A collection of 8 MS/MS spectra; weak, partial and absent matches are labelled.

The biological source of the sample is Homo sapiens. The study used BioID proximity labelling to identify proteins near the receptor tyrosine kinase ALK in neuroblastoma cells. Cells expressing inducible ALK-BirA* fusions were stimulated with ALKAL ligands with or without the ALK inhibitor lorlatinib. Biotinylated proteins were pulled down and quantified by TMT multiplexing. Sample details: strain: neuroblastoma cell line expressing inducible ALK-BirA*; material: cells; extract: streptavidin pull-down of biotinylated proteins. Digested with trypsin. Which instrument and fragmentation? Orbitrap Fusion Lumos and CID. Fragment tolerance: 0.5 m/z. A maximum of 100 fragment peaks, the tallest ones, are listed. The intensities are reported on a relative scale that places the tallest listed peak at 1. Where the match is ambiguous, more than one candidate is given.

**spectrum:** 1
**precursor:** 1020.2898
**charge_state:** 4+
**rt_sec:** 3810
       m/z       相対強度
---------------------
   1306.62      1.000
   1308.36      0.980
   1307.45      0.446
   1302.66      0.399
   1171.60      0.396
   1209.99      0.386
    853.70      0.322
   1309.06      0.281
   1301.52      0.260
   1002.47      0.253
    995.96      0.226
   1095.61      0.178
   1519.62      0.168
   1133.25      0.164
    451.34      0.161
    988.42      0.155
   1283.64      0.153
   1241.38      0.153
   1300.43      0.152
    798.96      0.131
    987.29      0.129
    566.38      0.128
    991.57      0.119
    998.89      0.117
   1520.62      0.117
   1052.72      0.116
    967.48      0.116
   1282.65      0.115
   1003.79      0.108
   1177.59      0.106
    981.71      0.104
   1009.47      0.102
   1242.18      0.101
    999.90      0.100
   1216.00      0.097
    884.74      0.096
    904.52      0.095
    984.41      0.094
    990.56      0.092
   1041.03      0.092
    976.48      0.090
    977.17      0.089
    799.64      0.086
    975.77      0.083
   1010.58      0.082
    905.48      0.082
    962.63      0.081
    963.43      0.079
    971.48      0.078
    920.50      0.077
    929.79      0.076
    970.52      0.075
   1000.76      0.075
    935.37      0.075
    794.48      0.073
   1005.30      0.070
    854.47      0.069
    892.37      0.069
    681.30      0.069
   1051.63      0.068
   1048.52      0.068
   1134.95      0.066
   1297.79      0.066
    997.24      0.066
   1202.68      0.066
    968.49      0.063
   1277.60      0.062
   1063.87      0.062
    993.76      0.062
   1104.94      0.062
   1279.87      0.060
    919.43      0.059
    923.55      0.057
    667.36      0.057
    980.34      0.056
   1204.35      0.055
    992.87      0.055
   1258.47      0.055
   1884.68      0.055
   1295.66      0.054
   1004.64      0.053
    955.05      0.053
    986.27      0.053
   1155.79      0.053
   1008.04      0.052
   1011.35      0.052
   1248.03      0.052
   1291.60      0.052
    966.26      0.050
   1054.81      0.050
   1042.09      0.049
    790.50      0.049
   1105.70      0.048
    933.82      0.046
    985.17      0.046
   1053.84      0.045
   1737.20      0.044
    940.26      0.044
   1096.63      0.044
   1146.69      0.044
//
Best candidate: [+304.2071]-QNENEEENLDK[+304.2071]EQTGNLK[+304.2071]QELDDK[+304.2071] at M+1
Estimated confidence: 85%
Also possible: none in contention
Calculated monoisotopic mass: 4076.1292 Da
Share of listed intensity explained: 30%
Source protein: ATP-dependent RNA helicase DDX24 (DDX24, Q9GZR7)
Peak labels:
451.34	y1
566.38	y2
681.30	y3
794.48	y4
923.55	y5
1051.63	y6
798.96	y8 2+
884.74	y10 2+
998.89	y12 2+
1063.87	y13 2+
1279.87	y14 2+
853.70	y14 3+
1216.00	y23 3+
790.50	b4
919.43	b5
1048.52	b6
1177.59	b7
1291.60	b8
1519.62	b10
976.48	b11 2+
1041.03	b12 2+
1155.79	b14 2+
1241.38	b16 2+
1297.79	b17 2+
1095.61	b20 3+
1133.25	b21 3+
1171.60	b22 3+
1209.99	b23 3+
1520.62	b10 M+1

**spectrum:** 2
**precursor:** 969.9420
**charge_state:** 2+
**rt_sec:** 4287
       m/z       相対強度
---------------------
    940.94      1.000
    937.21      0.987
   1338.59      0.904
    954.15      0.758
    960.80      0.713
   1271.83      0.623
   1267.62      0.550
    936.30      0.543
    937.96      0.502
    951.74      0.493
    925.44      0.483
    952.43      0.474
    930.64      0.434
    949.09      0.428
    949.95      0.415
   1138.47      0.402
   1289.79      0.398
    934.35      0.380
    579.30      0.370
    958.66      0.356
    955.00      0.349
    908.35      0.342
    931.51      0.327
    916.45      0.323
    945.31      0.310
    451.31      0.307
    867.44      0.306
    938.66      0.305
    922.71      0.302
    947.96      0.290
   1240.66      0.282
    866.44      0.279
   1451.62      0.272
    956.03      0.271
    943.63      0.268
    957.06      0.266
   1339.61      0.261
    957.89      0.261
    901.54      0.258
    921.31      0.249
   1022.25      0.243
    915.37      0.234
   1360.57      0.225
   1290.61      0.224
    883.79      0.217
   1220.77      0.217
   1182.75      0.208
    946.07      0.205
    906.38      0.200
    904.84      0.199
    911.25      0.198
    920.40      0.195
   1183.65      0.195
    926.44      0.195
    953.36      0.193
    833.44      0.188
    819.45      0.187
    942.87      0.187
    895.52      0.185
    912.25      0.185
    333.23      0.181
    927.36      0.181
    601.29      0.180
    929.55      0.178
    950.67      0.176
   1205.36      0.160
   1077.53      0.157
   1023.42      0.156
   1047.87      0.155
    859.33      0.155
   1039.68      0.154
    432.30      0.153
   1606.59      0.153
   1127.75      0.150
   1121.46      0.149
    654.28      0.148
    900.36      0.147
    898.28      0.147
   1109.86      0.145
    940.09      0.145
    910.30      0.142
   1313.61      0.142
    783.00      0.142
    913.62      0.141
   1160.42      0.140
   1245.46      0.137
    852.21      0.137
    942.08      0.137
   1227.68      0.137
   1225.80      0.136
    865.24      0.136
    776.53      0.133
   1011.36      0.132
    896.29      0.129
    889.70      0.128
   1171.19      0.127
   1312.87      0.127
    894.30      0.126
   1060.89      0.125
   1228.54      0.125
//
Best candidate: TAEWIAEDDDDVFVASR
Estimated confidence: 99%
Also possible: none in contention
Calculated monoisotopic mass: 1937.8643 Da
Share of listed intensity explained: 21%
Source protein: NHS-like protein 2 (NHSL2, Q5HYW2)
Peak labels:
333.23	y3
432.30	y4
579.30	y5
908.35	y8
1023.42	y9
1138.47	y10
1267.62	y11
1338.59	y12
1451.62	y13
819.45	y14 2+
601.29	b5
916.45	b8
1360.57	b12
1606.59	b14
1121.46	y10-NH3
654.28	b6-H2O
960.80	prec-H2O 2+
1339.61	y12 M+1

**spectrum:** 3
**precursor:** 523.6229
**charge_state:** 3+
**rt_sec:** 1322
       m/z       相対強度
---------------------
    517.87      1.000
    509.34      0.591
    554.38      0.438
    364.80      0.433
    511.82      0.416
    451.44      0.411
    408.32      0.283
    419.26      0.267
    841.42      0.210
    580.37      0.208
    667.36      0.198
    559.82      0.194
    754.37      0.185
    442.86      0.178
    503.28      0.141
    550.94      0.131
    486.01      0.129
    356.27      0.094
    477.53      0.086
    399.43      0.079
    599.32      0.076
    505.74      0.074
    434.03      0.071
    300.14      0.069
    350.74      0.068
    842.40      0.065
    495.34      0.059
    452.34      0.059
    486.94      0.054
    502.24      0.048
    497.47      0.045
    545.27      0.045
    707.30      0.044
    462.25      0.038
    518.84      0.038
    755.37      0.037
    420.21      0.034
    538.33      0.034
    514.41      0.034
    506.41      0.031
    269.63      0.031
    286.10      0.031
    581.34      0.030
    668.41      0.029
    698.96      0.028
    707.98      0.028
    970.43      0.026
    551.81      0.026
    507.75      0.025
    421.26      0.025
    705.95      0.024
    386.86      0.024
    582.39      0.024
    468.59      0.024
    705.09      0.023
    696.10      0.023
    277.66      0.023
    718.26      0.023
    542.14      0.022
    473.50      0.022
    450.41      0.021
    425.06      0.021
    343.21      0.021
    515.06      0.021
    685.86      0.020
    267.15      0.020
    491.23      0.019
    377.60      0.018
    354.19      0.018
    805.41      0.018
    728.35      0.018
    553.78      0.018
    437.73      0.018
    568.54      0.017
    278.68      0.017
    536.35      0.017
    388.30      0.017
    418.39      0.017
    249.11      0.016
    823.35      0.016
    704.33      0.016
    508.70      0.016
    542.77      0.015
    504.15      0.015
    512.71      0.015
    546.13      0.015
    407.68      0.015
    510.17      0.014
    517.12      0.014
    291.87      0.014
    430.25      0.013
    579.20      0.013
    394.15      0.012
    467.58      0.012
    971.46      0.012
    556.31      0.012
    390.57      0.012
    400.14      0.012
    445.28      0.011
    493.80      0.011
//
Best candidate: [+304.2071]-R[+0.9840]HESSSEK[+304.2071]
Estimated confidence: 90%
Also possible: none in contention
Calculated monoisotopic mass: 1567.8451 Da
Share of listed intensity explained: 55%
Source protein: Filaggrin (FLG, P20930)
Peak labels:
580.37	y2
667.36	y3
754.37	y4
841.42	y5
970.43	y6
486.01	y6 2+
554.38	y7 2+
462.25	b1
599.32	b2
364.80	b3 2+
408.32	b4 2+
495.34	b6 2+
559.82	b7 2+
442.86	b5-H2O 2+
550.94	b7-H2O 2+
451.44	y1 or b5 2+
517.87	prec-H2O 3+
668.41	y3 M+1
755.37	y4 M+1
842.40	y5 M+1

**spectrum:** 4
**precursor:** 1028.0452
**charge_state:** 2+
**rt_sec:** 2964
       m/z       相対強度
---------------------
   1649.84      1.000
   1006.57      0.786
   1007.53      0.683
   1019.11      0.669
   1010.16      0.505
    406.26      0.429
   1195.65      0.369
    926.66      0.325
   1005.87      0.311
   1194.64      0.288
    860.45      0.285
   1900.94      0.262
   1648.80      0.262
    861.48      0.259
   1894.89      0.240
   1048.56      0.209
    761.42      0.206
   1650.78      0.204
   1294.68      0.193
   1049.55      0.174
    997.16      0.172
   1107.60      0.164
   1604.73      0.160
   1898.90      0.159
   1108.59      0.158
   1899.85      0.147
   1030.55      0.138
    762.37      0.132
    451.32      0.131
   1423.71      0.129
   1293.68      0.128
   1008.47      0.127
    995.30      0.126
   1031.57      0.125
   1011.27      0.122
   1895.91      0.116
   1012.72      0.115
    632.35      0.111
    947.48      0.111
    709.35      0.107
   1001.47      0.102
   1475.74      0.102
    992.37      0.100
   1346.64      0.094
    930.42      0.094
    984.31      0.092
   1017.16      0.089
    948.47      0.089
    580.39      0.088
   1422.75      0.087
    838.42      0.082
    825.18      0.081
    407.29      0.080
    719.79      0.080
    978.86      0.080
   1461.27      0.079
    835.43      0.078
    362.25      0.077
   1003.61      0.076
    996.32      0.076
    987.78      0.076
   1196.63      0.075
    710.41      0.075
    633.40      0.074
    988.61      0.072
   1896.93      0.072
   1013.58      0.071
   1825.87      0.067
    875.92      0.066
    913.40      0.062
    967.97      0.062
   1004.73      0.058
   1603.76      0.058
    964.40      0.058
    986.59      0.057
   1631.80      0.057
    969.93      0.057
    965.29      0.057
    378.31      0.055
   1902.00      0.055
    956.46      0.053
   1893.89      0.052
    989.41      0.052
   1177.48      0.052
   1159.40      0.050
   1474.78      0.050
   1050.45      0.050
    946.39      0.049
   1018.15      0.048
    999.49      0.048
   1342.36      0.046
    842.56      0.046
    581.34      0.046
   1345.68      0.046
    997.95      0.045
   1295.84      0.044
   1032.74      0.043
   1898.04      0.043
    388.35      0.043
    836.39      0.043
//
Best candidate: [+304.2071]-TPEEVSTPAEEEK[+304.2071] at M+1
Estimated confidence: 99%
Also possible: none in contention
Calculated monoisotopic mass: 2053.0712 Da
Share of listed intensity explained: 31%
Source protein: Ankyrin-2 (ANK2, Q01484)
Peak labels:
451.32	y1
580.39	y2
709.35	y3
838.42	y4
1006.57	y6
1107.60	y7
1194.64	y8
1293.68	y9
1422.75	y10
1648.80	y12
825.18	y12 2+
406.26	b1
632.35	b3
761.42	b4
860.45	b5
947.48	b6
1048.56	b7
1345.68	b10
1474.78	b11
1603.76	b12
1631.80	y12-NH3
842.56	b5-H2O
1030.55	b7-H2O
378.31	a1
407.29	b1 M+1
762.37	b4 M+1
1049.55	b7 M+1

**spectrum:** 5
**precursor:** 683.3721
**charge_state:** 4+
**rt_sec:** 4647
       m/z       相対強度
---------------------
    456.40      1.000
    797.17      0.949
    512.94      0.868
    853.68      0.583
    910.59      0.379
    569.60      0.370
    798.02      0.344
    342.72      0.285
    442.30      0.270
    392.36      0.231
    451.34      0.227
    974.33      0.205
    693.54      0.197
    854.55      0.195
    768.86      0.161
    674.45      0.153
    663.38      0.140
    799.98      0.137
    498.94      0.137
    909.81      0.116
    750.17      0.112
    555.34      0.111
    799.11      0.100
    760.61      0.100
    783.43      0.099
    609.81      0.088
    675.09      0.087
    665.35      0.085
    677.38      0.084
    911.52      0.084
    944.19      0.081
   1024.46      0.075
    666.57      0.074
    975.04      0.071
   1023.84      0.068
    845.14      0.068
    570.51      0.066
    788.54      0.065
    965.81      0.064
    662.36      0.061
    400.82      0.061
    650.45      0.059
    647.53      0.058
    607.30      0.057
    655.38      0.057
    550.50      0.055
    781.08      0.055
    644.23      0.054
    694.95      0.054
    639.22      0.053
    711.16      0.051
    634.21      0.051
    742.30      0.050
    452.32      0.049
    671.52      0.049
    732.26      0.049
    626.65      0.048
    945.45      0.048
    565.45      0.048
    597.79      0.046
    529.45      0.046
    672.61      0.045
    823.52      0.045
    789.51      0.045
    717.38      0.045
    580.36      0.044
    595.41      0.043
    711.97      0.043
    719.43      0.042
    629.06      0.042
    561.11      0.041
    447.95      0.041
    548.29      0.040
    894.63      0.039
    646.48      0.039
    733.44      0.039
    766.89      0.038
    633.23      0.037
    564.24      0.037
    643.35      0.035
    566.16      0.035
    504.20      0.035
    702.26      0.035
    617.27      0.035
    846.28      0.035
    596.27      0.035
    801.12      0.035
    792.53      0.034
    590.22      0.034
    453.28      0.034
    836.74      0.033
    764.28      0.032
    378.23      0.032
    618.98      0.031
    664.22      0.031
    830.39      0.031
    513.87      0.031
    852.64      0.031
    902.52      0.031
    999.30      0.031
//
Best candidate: [+304.2071]-HIEVQILGDQYGNILH[+15.9949]LYER
Estimated confidence: 55%
Also possible: none in contention
Peak labels:
580.36	y4
768.86	y12 2+
797.17	y13 2+
853.68	y14 2+
910.59	y15 2+
974.33	y16 2+
442.30	b1
555.34	b2
342.72	b3 2+
783.43	b4
392.36	b4 2+
456.40	b5 2+
512.94	b6 2+ or y12 3+
569.60	b7 2+ or y14 3+

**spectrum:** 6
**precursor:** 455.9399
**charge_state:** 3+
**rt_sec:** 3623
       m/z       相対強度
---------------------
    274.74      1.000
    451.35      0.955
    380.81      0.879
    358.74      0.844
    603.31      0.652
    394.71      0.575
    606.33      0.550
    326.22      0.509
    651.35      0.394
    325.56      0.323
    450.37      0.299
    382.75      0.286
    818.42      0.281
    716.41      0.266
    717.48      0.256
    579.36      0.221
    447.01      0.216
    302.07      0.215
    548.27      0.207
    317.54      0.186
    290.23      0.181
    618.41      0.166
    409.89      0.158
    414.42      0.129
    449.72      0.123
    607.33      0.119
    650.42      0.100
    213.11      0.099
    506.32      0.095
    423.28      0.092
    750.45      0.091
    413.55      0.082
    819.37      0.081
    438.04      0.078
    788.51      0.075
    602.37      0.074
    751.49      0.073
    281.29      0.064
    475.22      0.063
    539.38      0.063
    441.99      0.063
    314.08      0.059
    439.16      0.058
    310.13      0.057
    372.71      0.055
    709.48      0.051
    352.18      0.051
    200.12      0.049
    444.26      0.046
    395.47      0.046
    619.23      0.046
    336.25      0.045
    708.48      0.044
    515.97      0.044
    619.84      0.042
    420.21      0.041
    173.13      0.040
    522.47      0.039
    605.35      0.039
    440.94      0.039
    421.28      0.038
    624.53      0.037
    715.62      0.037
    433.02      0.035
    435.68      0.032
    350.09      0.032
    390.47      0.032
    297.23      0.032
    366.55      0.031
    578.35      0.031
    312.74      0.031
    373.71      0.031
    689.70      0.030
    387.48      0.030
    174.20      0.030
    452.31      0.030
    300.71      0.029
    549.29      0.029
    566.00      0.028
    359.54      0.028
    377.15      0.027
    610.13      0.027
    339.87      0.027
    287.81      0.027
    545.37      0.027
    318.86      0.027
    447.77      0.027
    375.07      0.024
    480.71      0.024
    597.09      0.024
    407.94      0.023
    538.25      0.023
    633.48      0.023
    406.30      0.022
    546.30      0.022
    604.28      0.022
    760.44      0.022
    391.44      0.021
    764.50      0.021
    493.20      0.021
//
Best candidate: [+304.2071]-DQTPAPK[+304.2071] at M+1
Estimated confidence: 50%
Also possible: [+304.2071]-DQ[+0.9840]TPAPK[+304.2071] (35%)
Source protein: Histone-lysine N-methyltransferase SETD2 (SETD2, Q9BYW2)
Peak labels (best match):
451.35	y1
716.41	y4
358.74	y4 2+
420.21	b1
274.74	y2 2+ or b2 2+
548.27	y2 or b2
449.72	prec-H2O 3+
452.31	y1 M+1

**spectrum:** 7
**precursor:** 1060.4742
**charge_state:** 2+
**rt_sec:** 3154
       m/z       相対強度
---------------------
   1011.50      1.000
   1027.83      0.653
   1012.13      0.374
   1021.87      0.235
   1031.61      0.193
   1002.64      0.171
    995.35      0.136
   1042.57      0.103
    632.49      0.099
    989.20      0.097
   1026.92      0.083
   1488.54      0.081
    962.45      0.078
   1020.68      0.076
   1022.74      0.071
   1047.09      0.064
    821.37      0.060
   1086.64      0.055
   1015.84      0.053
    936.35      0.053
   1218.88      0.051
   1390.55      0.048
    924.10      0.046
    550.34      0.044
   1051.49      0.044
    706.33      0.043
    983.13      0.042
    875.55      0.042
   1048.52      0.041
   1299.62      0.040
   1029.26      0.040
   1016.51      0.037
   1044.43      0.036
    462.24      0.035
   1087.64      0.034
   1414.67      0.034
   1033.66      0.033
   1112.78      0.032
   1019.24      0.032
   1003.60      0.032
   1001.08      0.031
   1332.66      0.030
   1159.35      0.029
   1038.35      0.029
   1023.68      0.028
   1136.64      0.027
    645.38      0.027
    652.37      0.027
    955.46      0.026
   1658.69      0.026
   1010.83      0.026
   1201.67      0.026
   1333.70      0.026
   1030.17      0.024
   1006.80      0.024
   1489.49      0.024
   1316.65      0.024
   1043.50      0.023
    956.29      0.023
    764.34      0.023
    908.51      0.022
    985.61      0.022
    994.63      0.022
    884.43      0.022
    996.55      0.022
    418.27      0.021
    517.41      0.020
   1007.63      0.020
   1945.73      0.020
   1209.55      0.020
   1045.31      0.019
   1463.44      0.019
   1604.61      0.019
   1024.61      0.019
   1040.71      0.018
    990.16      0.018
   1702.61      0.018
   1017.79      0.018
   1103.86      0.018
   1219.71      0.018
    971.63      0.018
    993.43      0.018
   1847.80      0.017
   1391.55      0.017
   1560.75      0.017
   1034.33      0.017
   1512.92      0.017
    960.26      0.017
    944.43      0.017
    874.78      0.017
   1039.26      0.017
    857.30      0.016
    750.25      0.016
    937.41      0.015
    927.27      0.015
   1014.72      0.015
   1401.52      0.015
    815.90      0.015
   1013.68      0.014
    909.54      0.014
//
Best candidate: [+304.2071]-IVDSGVQT[+79.9663]DDEDATDR
Estimated confidence: 95%
Also possible: none in contention
Calculated monoisotopic mass: 2118.9279 Da
Share of listed intensity explained: 34%
Source protein: Protein piccolo (PCLO, Q9Y6V0)
Peak labels:
462.24	y4
706.33	y6
821.37	y7
936.35	y8
1488.54	y13
418.27	b1
517.41	b2
632.49	b3
875.55	b6
1299.62	b9
1414.67	b10
1658.69	b12
1019.24	y9-H3PO4
652.37	y12-H3PO4 2+
1390.55	y13-H3PO4
1604.61	y15-H3PO4
985.61	b7-H2O
1086.64	b8-H3PO4
1201.67	b9-H3PO4
1316.65	b10-H3PO4
1560.75	b12-H3PO4
1847.80	b15-H3PO4
1011.50	prec-H3PO4 2+
1051.49	prec-H2O 2+
937.41	y8 M+1
1087.64	b8-H3PO4 M+1
1391.55	y13-H3PO4 M+1
1489.49	y13 M+1

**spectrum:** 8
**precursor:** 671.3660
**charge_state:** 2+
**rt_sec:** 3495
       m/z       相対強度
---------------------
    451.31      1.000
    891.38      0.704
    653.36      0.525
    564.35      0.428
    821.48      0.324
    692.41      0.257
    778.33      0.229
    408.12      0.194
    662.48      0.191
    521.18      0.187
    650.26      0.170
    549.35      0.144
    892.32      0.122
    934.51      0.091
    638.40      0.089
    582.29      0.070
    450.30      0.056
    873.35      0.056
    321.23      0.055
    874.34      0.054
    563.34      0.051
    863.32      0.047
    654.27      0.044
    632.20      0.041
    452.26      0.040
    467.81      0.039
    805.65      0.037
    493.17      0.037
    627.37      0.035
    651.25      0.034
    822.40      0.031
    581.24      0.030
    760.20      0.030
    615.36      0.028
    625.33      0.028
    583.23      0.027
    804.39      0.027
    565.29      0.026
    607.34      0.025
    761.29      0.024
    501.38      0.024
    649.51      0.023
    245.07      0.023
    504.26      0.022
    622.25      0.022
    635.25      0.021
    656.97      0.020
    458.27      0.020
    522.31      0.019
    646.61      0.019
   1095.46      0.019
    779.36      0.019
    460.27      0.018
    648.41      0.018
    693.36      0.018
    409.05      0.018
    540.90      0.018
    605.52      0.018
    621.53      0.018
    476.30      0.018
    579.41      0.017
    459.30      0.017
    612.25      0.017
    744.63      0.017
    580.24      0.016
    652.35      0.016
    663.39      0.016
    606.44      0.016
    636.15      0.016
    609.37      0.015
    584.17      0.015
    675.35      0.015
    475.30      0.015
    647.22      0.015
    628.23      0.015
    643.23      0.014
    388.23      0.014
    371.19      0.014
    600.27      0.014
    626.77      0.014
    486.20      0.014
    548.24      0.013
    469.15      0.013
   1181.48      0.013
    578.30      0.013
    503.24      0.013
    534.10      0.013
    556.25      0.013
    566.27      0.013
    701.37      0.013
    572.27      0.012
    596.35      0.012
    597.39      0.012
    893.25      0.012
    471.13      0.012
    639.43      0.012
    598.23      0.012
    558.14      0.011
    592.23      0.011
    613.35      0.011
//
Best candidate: DEYIEQLK[+304.2071]
Estimated confidence: 99%
Also possible: none in contention
Calculated monoisotopic mass: 1340.7148 Da
Share of listed intensity explained: 69%
Source protein: Cytoskeleton-associated protein 5 (CKAP5, Q14008)
Peak labels:
451.31	y1
564.35	y2
692.41	y3
821.48	y4
934.51	y5
467.81	y5 2+
549.35	y6 2+
245.07	b2
408.12	b3
521.18	b4
650.26	b5
778.33	b6
891.38	b7
804.39	y4-NH3
632.20	b5-H2O
760.20	b6-H2O
873.35	b7-H2O
493.17	a4
622.25	a5
662.48	prec-H2O 2+
409.05	b3 M+1
452.26	y1 M+1
522.31	b4 M+1
565.29	y2 M+1
651.25	b5 M+1
693.36	y3 M+1
779.36	b6 M+1
822.40	y4 M+1
892.32	b7 M+1